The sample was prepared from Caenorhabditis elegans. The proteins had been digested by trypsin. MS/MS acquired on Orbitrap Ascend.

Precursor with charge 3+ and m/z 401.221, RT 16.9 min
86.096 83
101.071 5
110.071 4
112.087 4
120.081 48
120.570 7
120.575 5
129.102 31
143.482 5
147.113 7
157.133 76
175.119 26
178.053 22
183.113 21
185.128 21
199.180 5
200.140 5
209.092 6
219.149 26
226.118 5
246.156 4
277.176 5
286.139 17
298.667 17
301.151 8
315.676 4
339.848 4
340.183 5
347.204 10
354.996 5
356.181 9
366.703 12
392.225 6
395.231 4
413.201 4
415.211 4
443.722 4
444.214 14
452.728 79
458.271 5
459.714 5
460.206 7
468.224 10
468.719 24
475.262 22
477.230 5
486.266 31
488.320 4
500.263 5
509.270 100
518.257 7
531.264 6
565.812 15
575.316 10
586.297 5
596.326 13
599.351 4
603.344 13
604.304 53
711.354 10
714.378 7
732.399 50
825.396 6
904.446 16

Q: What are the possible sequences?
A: {"ALLD[Carbamidomethyl]KEQTAR": 0.90}

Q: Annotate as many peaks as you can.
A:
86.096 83 imm(L/I)
101.071 5 imm(Q)
110.071 4 ?
112.087 4 imm(R-NH3)
120.081 48 ?
120.570 7 ?
120.575 5 ?
129.102 31 ?
143.482 5 ?
147.113 7 ?
157.133 76 a2
175.119 26 y1
178.053 22 ?
183.113 21 ?
185.128 21 b2
199.180 5 ?
200.140 5 ?
209.092 6 ?
219.149 26 ?
226.118 5 ?
246.156 4 y2
277.176 5 ?
286.139 17 int LD[Carbamidomethyl]
298.667 17 ?
301.151 8 int D[Carbamidomethyl]K
315.676 4 ?
339.848 4 y8+++
340.183 5 y8+++ iso1
347.204 10 y3
354.996 5 ?
356.181 9 ?
366.703 12 y6++
392.225 6 ?
395.231 4 ?
413.201 4 ?
415.211 4 ?
443.722 4 y7-H2O++
444.214 14 y7-NH3++
452.728 79 y7++
458.271 5 ?
459.714 5 ?
460.206 7 ?
468.224 10 ?
468.719 24 ?
475.262 22 y4
477.230 5 ?
486.266 31 ?
488.320 4 ?
500.263 5 y8-H2O++
509.270 100 y8++
518.257 7 ?
531.264 6 ?
565.812 15 y9++
575.316 10 ?
586.297 5 y5-H2O
596.326 13 ?
599.351 4 ?
603.344 13 ?
604.304 53 y5
711.354 10 ?
714.378 7 ?
732.399 50 y6
825.396 6 ?
904.446 16 y7